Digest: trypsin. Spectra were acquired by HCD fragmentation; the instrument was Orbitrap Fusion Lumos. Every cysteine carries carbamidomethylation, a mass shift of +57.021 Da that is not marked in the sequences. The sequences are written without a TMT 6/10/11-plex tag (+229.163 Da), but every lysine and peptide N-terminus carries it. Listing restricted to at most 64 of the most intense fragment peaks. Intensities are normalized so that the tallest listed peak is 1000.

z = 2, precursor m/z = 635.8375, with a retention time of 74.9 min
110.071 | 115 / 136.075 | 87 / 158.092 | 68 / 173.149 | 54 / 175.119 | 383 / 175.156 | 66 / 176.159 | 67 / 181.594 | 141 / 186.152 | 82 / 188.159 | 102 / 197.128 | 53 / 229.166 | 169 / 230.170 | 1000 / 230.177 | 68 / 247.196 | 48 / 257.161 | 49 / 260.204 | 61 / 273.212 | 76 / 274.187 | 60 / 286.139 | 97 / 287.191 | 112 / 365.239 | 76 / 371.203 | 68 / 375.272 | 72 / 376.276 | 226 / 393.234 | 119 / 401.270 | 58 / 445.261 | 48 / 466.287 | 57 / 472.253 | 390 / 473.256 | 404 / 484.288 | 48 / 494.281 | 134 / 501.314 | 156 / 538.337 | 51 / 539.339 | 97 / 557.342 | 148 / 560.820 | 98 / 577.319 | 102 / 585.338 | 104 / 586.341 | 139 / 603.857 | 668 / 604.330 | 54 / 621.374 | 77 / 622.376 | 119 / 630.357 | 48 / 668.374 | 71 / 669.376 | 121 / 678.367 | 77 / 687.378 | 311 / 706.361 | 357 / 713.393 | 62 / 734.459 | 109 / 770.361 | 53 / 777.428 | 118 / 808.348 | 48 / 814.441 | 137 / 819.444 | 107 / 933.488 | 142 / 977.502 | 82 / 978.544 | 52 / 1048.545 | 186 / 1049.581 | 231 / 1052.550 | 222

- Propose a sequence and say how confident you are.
  YTM(+15.99)EINVR [high, 99%]

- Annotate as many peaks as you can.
  m/z 136.075: imm(Y)
m/z 158.092: y1-NH3
m/z 175.119: y1
m/z 230.170: intact tag
m/z 257.161: y2-NH3
m/z 274.187: y2
m/z 365.239: a1
m/z 371.203: y3-NH3
m/z 393.234: b1
m/z 466.287: a2
m/z 484.288: y4-NH3
m/z 494.281: b2
m/z 501.314: y4
m/z 577.319: b3-CH4SO
m/z 630.357: y5
m/z 706.361: b4-CH4SO
m/z 713.393: y6-CH4SO
m/z 770.361: b4
m/z 814.441: y7-CH4SO
m/z 819.444: b5-CH4SO
m/z 933.488: b6-CH4SO